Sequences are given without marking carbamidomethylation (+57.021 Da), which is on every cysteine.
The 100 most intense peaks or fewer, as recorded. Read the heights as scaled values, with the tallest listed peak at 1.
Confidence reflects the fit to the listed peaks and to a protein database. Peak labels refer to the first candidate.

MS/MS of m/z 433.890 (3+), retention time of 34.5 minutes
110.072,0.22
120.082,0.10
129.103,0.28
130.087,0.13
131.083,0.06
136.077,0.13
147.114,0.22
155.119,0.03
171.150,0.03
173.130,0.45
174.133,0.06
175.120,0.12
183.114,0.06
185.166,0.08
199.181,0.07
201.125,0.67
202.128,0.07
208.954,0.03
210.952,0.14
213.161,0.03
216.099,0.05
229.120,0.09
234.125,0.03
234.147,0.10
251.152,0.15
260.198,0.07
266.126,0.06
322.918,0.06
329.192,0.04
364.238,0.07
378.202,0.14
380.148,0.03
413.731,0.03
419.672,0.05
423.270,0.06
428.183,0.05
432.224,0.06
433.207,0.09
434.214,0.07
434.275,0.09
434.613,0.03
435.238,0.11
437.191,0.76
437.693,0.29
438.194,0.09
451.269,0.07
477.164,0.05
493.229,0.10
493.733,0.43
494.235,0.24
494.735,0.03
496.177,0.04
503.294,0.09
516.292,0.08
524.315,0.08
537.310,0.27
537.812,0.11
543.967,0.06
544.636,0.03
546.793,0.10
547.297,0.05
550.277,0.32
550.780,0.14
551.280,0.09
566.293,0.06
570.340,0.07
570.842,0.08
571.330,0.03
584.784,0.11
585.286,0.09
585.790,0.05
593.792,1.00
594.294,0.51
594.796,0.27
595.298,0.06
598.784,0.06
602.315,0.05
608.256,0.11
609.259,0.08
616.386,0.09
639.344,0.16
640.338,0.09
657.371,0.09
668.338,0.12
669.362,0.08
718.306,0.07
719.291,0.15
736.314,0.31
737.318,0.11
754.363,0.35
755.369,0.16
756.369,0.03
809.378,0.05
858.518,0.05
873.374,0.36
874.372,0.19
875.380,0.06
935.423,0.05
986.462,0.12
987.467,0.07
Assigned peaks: 147.114 [y1 +K], 234.147 [y2 +S], 378.202 [y4 +GS], 493.229 [y5 +D], 608.256 [y6 +D], 736.314 [y7 +Q], 873.374 [y8 +H], 437.191 [y8(2+)], 986.462 [y9 +L], 493.733 [y9(2+)], 550.277 [y10(2+) +I], 593.792 [y11(2+) +S], 201.125 [b2 +LS], 129.103 [y1-H2O], 130.087 [y1-NH3], 718.306 [y7-H2O], 719.291 [y7-NH3], 428.183 [y8-H2O(2+)], 584.784 [y11-H2O(2+)], 183.114 [b2-H2O], 173.130 [a2], 251.152 [int LH], 266.126 [int HQ], 364.238 [int ILH], 451.269 [int SILH], 110.072 [imm(H)], 174.133 [a2 iso1], 202.128 [b2 iso1], 437.693 [y8(2+) iso1], 438.194 [y8(2+) iso2], 494.235 [y9(2+) iso1], 494.735 [y9(2+) iso2], 550.780 [y10(2+) iso1], 551.280 [y10(2+) iso2], 585.286 [y11-H2O(2+) iso1], 585.790 [y11-H2O(2+) iso2], 594.294 [y11(2+) iso1], 594.796 [y11(2+) iso2], 595.298 [y11(2+) iso3], 609.259 [y6 iso1], 737.318 [y7 iso1], 874.372 [y8 iso1], 875.380 [y8 iso2], 987.467 [y9 iso1]
Candidate sequences:
* LSILHQDDGSSK [secure, 99%]
PTMs: none
Molecular formula: C54H90N16O21
Theoretical neutral mass: 1298.6466 Da
Matched intensity: 67%
Cleavages seen: 10 of 11
From protein: Homeobox protein PKNOX1 (PKNOX1, P55347)
Protein positions: 249-260
Neutral mass: 1298.648 Da
Order taken from the database: G9-S10

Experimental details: Species: Homo sapiens. Acquired with HCD fragmentation.